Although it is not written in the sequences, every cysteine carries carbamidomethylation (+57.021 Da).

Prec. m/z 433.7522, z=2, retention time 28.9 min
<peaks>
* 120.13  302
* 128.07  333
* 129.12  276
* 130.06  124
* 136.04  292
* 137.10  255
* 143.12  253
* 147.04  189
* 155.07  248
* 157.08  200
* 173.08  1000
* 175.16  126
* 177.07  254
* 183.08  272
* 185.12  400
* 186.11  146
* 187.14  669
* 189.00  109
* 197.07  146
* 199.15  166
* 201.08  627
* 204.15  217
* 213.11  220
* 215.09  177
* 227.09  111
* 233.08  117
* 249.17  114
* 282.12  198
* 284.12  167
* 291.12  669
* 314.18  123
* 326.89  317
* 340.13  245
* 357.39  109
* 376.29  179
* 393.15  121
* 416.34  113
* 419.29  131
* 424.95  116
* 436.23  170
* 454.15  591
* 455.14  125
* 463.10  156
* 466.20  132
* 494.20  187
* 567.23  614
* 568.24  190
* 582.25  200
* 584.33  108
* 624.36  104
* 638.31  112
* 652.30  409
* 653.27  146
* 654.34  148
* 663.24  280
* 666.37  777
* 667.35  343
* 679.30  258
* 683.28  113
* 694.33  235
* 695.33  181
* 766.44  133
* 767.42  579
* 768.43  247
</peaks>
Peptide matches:
#1 VTVLYSGK | 0.99
Modifications: none
Theoretical neutral mass: 865.4909 Da
Precursor mass error: -1.2 ppm
Explained intensity: 46%
Cleavages seen: 7 of 7
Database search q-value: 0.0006
Protein: Protein SNQ2 (SNQ2, P32568)
Location: 380-387
Organism: Saccharomyces cerevisiae
Measured neutral mass: 865.490 Da
Residues whose order the peaks leave open: none
Peak identities:
m/z 173.08: a2
m/z 666.37: y6
m/z 291.12: y3
m/z 201.08: b2
m/z 567.23: y5
m/z 454.15: y4
m/z 767.42: y7
m/z 667.35: y6 M+1
m/z 136.04: immonium Y
m/z 663.24: b6
m/z 183.08: b2-H2O
m/z 768.43: y7 M+1
m/z 204.15: y2
m/z 282.12: b3-H2O
m/z 568.24: y5 M+1
m/z 147.04: y1
m/z 284.12: y5++
m/z 455.14: y4 M+1
m/z 424.95: parent-H2O++

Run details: The sample is from Saccharomyces cerevisiae. Proteins were digested with trypsin. MS/MS on Orbitrap Fusion, fragmentation by HCD. Expect fragment mass errors of up to 0.5 m/z.